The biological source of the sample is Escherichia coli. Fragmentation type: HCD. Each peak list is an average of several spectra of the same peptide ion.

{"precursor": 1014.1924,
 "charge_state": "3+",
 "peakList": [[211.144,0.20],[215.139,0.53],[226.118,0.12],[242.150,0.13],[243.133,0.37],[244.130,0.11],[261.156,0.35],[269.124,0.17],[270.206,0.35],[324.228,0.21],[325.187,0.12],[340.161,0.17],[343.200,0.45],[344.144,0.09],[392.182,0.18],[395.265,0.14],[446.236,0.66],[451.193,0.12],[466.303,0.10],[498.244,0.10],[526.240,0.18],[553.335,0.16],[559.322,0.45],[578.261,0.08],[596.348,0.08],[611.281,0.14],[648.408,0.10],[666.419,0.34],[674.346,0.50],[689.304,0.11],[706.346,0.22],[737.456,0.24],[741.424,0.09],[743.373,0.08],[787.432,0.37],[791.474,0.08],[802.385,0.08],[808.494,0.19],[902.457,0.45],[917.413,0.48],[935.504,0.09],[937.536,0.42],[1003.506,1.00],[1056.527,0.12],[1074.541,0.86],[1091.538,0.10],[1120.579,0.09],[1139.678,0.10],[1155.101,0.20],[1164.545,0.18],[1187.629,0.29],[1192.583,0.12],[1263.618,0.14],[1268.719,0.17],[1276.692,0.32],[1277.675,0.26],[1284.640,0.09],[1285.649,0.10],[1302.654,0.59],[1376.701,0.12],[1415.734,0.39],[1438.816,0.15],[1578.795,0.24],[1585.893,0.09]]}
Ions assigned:
211.144 → internal PL
215.139 → b2
226.118 → internal QP
242.150 → internal LQ
244.130 → y2-NH3
261.156 → y2
269.124 → internal PGN
324.228 → internal PLL
325.187 → b3-H2O
340.161 → internal PGNA
343.200 → b3
344.144 → internal DID
392.182 → internal YLD
395.265 → internal PLLA
446.236 → y4
466.303 → internal PLLAA
526.240 → internal PGNAW
553.335 → b5
559.322 → y5
578.261 → internal WYLD
648.408 → b6-H2O
666.419 → b6
674.346 → y6
689.304 → internal PGNAWY
737.456 → b7
787.432 → y7
791.474 → b8-NH3
808.494 → b8
902.457 → y8
937.536 → b9
1003.506 → y9
1056.527 → y10-H2O
1074.541 → y10
1187.629 → y11
1276.692 → b13
1277.675 → b13 isotope
1284.640 → y12-H2O
1285.649 → y12-H2O isotope
1302.654 → y12
1415.734 → y13
1578.795 → y14
Interpretation: TLQPLLAAEPGNAWYLDLATDIDLGQNK - near certain, 99%
PTMs: none | Formula: C137H214N34O44 | Calculated monoisotopic mass: 3039.5553 Da | Share of listed intensity explained: 76% | Cleavages seen: 20 of 27 | Protein's organism: Escherichia coli | Order taken from the database: T1-L2, P4-L5, P10-A13, G25-Q26, N27-K28